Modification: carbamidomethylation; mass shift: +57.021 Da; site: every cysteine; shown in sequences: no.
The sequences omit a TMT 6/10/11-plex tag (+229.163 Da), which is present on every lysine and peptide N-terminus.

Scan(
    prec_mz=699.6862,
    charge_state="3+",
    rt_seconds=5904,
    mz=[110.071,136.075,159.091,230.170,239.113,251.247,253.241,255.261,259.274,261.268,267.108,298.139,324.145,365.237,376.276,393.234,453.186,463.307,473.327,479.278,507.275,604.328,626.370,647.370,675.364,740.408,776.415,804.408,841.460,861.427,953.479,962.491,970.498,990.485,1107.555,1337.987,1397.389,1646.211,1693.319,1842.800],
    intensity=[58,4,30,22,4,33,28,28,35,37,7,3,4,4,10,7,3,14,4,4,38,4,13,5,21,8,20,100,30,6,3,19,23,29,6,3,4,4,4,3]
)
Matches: {"YNPAEWHETNYSK": 0.99}
Chemical formula: C90[13C]8H139N21[15N]2O28 | Calculated monoisotopic mass: 2096.0369 Da | Mass error: -0.1 ppm | Bonds covered: 12 of 12 | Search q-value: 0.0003 | Neutral mass: 2096.037 Da
Peak identities: 110.071 [immonium H], 136.075 [immonium Y], 159.091 [immonium W], 230.170 [whole tag], 239.113 [HE-CO internal], 267.108 [HE internal], 298.139 [PAE internal], 324.145 [WH internal], 365.237 [a1], 376.276 [y1], 393.234 [b1], 453.186 [EWH internal], 463.307 [y2], 479.278 [a2], 507.275 [b2], 604.328 [b3], 626.370 [y3], 647.370 [a4], 675.364 [b4], 740.408 [y4], 776.415 [a5], 804.408 [b5], 841.460 [y5], 953.479 [y6-NH3], 962.491 [a6], 970.498 [y6], 990.485 [b6], 1107.555 [y7]

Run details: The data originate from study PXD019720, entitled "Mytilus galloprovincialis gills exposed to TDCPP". This one is from Mytilus galloprovincialis. The digest was prepared with trypsin. Run on LTQ Orbitrap Elite.